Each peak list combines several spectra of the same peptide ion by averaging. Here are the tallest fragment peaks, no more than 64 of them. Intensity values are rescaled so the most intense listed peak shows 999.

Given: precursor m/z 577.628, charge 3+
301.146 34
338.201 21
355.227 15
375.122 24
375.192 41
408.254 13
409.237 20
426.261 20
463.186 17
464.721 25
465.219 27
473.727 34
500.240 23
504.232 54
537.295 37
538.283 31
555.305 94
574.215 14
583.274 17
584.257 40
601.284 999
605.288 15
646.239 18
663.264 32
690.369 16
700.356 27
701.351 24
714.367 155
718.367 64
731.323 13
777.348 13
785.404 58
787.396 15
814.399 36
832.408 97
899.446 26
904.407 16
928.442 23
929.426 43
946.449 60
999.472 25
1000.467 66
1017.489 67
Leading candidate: QIIAEYNNAIPEAER
Probability: 99%
Mods: none; Formula: C75H119N21O26; Theoretical neutral mass: 1729.8635 Da; Matched intensity: 89%; Protein match: Sucrose synthase 2 (SUS1, P49036); Species: Zea mays
What each peak is:
375.192	y3
504.232	y4
601.284	y5
301.146	y5^2
714.367	y6
785.404	y7
899.446	y8
355.227	b3
426.261	b4
555.305	b5
718.367	b6
832.408	b7
946.449	b8
1017.489	b9
583.274	y5-18
584.257	y5-17
338.201	b3-17
408.254	b4-18
409.237	b4-17
537.295	b5-18
538.283	b5-17
700.356	b6-18
814.399	b7-18
928.442	b8-18
929.426	b8-17
999.472	b9-18
1000.467	b9-17
690.369	a6
463.186	internal YNNA
701.351	b6-18 13C

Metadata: Species of origin: Zea mays. Fragmented by CID.